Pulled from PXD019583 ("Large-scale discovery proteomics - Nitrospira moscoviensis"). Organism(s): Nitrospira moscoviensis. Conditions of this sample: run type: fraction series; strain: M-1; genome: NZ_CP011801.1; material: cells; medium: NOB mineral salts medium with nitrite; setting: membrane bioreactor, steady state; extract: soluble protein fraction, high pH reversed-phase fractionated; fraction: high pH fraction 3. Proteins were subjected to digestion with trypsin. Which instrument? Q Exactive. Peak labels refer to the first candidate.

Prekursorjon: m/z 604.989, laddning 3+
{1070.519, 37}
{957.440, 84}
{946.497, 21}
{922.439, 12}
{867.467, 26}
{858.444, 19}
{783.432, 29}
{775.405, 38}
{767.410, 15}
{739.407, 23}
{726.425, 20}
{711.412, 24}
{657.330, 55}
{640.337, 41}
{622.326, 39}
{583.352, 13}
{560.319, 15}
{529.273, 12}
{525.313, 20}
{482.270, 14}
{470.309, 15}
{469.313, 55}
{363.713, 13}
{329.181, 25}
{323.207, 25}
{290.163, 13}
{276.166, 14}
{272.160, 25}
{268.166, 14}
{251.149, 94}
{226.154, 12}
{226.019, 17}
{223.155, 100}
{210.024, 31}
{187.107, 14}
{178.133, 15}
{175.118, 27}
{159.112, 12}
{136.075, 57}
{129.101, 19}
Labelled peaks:
- 469.313: y4
- 583.352: y5
- 783.432: y7
- 946.497: y8
- 482.270: b4
- 640.337: b6
- 739.407: b7
- 867.467: b8
- 129.101: y1-H2O
- 529.273: y9-NH3 2+
- 175.118: b3-H2O 2+
- 622.326: b6-H2O
- 711.412: a7
- 323.207: internal PPK
- 329.181: internal TVQ
- 136.075: Imm-Y
Leading candidate: IRPDGTVQYAENPPKK
Reliability: 90%
Theoretical neutral mass: 1811.9530 Da; Share of listed intensity explained: 39%; Bonds covered: 7 of 15; From protein: Alpha-1,4-glucan:maltose-1-phosphate maltosyltransferase (glgE, A0A0K2GI06); Residues: 328-343; Measured neutral mass: 1811.945 Da; Stretches of unproven order: I1-D4, G5-T6, A10-E11, P13-K16